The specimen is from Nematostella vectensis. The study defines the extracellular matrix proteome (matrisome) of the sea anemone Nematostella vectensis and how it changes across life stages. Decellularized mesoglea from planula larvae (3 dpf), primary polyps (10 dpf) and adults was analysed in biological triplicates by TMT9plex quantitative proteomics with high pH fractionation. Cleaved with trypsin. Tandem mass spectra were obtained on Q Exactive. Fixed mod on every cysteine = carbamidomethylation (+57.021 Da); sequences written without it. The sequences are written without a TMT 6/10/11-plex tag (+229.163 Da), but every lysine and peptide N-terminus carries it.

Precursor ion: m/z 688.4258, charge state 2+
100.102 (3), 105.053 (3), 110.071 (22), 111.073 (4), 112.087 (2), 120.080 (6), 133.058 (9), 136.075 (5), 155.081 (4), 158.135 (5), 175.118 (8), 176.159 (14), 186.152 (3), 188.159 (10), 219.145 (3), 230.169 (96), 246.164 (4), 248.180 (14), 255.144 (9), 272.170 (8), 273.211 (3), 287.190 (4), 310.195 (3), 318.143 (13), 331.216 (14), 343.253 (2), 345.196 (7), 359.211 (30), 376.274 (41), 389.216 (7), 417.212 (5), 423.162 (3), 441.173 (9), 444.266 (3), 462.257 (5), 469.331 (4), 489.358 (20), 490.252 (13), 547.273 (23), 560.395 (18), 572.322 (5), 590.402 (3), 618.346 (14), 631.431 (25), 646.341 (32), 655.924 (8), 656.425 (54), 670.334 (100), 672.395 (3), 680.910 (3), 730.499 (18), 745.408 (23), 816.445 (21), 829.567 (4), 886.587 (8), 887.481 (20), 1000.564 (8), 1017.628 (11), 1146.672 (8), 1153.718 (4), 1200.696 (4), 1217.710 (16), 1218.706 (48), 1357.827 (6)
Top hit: EMGVVAALK, probability 99%
Formula: C56[13C]8H112N12[15N]2O16S; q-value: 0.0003; Source protein: CSD domain-containing protein (NEMVEDRAFT_v1g105520, A7S5I4); Protein positions: 297-305; Species: Nematostella vectensis; Stretches of unproven order: none
Peaks accounted for: [(230.169, "cleaved tag"), (376.274, "y1+"), (646.341, "b4+"), (359.211, "b1+"), (631.431, "y4+"), (745.408, "b5+"), (547.273, "b3+"), (816.445, "b6+"), (489.358, "y2+"), (887.481, "b7+"), (730.499, "y5+"), (560.395, "y3+"), (331.216, "a1+"), (618.346, "a4+"), (490.252, "b2+"), (1017.628, "y8+"), (1000.564, "b8+"), (886.587, "y7+"), (462.257, "a2+"), (829.567, "y6+")]